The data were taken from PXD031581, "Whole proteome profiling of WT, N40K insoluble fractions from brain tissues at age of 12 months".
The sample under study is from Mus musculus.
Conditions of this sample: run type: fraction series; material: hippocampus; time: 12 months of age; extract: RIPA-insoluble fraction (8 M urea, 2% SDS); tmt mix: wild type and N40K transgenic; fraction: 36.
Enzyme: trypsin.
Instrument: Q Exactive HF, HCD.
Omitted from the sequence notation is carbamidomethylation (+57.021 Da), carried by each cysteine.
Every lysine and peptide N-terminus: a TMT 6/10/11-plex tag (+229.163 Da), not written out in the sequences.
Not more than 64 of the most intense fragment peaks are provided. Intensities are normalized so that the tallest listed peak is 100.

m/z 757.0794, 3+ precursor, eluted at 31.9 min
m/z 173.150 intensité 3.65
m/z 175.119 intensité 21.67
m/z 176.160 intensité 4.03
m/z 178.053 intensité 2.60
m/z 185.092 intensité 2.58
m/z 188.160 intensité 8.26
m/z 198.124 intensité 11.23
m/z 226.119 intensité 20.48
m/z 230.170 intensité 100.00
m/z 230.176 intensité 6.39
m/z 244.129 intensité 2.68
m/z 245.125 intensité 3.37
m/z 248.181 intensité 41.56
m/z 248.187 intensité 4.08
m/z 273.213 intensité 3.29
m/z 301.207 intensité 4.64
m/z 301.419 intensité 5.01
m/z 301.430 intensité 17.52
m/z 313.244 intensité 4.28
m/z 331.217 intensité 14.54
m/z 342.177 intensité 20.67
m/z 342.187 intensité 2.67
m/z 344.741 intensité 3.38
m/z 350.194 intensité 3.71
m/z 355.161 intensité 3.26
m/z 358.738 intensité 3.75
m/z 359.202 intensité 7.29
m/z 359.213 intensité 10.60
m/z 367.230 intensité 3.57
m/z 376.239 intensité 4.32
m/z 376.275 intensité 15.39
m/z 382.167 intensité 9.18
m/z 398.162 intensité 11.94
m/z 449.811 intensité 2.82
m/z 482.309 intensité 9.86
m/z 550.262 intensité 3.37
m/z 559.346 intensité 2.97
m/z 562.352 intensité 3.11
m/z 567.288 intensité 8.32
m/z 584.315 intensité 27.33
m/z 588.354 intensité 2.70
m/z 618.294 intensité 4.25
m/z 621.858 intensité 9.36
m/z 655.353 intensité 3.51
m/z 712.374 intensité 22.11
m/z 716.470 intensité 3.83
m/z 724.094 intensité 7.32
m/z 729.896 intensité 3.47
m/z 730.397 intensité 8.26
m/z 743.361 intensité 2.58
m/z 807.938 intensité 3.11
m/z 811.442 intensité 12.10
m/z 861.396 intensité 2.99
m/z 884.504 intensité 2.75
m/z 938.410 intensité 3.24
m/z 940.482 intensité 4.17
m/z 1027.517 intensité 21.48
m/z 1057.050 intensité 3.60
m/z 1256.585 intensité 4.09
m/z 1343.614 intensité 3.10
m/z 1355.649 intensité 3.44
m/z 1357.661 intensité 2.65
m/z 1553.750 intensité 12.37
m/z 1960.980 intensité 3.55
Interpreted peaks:
175.119  y1 +R
359.202  y3 +PS
584.315  y5 +PQ
655.353  y6 +A
712.374  y7 +G
811.442  y8 +V
940.482  y9 +E
1027.517  y10 +S
1256.585  y13 +GGD
1343.614  y14 +S
1553.750  y16 +PL
359.213  b1 +E
716.470  b2 +K
358.738  b2++
621.858  b8++
729.896  b10++ +SE
807.938  b12++ +VG
245.125  y2-NH3
342.177  y3-NH3
567.288  y5-NH3
331.217  a1
226.119  internal GAP
230.170  tag ion
Match: EKPLSGGDSEVGAPQPSR (99%)
Formula: C91[13C]8H163N25[15N]2O33 | Monoisotopic mass: 2268.2116 Da | Explained intensity: 58% | Cleavages seen: 12 of 17 | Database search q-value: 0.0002 | From protein: Protein bassoon (Bsn, O88737) | Residues: 1456-1473